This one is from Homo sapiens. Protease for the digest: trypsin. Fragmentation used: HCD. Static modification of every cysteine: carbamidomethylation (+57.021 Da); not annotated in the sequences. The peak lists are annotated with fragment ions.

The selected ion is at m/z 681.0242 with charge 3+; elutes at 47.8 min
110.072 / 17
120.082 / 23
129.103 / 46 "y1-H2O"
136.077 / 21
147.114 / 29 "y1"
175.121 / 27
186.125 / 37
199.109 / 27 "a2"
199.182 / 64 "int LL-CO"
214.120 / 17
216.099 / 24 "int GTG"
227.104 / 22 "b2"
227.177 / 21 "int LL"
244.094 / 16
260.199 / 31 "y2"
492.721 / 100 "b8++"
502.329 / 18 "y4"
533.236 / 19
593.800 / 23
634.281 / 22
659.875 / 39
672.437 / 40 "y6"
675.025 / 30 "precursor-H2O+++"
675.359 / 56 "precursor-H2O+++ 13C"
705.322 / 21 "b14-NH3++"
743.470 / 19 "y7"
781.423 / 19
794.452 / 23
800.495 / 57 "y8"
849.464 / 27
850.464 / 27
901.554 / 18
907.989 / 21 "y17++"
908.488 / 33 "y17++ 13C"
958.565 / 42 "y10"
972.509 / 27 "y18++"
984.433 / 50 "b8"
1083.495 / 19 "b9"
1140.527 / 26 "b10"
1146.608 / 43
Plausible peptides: {"PEELREDDVGTGAGLLEIK": "high, 99%"}
Elemental formula: C87H145N23O33 | Theoretical neutral mass: 2040.0375 Da | Error: +6.5 ppm | Source protein: T-complex protein 1 subunit gamma (CCT3, P49368) | Position in protein: 335-353 | Observed mass: 2040.051 Da | Stretches of unproven order: E3-D8, G14-L15, L16-E17